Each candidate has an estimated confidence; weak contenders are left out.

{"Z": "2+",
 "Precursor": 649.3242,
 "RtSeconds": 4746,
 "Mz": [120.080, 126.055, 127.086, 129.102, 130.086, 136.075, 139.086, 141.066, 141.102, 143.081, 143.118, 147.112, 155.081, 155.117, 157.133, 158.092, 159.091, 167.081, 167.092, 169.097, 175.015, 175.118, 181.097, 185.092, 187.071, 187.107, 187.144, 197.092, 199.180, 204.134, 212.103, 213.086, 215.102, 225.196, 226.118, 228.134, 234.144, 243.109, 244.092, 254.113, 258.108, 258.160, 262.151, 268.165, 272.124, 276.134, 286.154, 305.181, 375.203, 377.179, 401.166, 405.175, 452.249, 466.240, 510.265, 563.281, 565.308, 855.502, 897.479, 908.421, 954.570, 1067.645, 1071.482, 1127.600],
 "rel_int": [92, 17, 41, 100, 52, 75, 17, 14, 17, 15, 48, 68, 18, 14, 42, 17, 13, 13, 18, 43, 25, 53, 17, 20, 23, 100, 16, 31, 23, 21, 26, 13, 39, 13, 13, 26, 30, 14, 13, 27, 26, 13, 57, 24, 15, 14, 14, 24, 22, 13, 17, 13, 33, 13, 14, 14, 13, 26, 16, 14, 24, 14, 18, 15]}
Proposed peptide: [+26.0157]-STGEAFVQFASK
Est. probability: 0.85
PTMs: an acetaldehyde adduct on the N-terminus | Monoisotopic mass: 1296.6350 Da | Share of listed intensity explained: 41% | Backbone bonds with an ion: 7 of 11 | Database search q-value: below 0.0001 | Measured neutral mass: 1296.634 Da
Fragment matches:
120.080 immonium F
129.102 y1-H2O
130.086 y1-NH3
147.112 y1
187.107 a2
197.092 b2-H2O
215.102 b2
234.144 y2
254.113 b3-H2O
258.108 internal GEA
272.124 b3
305.181 y3
375.203 internal FVQ
401.166 b4
405.175 internal GEAF
452.249 y4
563.281 y5-NH3
897.479 y8

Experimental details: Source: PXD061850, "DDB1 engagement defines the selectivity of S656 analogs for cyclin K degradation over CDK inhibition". The sample under study is from Homo sapiens. The sample: strain: OCI-AML5; material: cells. Digestion protease: trypsin. Spectra were recorded on Q Exactive HF using HCD fragmentation.